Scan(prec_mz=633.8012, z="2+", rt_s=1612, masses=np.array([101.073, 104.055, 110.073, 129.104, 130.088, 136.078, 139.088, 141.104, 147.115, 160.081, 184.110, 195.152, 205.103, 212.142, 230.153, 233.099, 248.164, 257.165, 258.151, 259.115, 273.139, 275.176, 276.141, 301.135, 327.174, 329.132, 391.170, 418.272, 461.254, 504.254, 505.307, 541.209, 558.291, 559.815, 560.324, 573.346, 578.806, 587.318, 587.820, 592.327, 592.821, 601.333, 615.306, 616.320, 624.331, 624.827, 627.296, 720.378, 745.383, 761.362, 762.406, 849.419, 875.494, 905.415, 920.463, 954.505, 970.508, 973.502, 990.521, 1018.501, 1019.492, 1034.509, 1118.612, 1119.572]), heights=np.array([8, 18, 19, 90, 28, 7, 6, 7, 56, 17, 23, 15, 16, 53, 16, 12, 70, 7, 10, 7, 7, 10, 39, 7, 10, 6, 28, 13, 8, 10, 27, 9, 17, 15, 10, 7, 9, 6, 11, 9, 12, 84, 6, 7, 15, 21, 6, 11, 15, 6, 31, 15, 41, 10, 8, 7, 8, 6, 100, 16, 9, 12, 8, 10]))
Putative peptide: MTNAEM[Oxidation]ANIQK (high)
Modified residues: oxidation on M6; Elemental formula: C50H87N15O19S2; Calculated mass: 1265.5744 Da; Mass error: +10.6 ppm; Intensity explained: 27%; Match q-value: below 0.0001; Precursor neutral mass: 1265.588 Da; Order taken from the database: M1-T2, A7-I9
Peak assignments: 147.115 [y1], 275.176 [y2], 573.346 [y5], 720.378 [y6], 849.419 [y7], 920.463 [y8], 1034.509 [y9], 233.099 [b2], 129.104 [y1-H2O], 130.088 [y1-NH3], 257.165 [y2-H2O], 258.151 [y2-NH3], 970.508 [y9-CH4SO], 329.132 [b3-H2O], 205.103 [a2], 101.073 [immonium Q], 104.055 [immonium M]
Probable co-eluting peptide: M[Oxidation]KDLQESGITK [z=2] - 248.164 [y2], 276.141 [b2], 391.170 [b3], 418.272 [y4], 504.254 [b4], 505.307 [y5], 761.362 [b6], 762.406 [y7], 875.494 [y8], 905.415 [b8], 990.521 [y9], 1018.501 [b9]

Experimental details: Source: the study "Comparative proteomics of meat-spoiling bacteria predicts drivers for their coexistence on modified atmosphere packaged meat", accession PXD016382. Sample conditions: material: bacterial cells; medium: meat simulation medium; time: exponential growth phase. Digestion protease: trypsin. Acquired on Q Exactive HF-X with HCD.